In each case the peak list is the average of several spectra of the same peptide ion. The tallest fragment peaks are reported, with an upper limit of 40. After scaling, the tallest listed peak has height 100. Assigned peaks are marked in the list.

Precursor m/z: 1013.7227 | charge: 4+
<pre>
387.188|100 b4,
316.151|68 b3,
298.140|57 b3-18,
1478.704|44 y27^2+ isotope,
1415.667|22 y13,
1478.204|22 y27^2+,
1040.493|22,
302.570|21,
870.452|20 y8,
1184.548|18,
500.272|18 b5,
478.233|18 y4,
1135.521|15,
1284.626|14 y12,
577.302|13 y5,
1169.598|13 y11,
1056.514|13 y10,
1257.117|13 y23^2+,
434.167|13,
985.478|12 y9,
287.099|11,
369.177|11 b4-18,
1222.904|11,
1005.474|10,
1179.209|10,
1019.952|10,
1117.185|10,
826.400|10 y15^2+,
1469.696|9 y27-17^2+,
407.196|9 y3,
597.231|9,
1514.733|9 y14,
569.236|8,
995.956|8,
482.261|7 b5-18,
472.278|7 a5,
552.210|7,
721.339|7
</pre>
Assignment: DSLAIFGN[Deamidated]DYPTEDGTGVRDYIHVMDLADGHVVAMEK - 0.90
Elemental formula: C176H267N45O61S2
Calculated mass: 4050.8615 Da
Matched intensity: 73%

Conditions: The sample analysed here came from Escherichia coli. The experiment used HCD for fragmentation.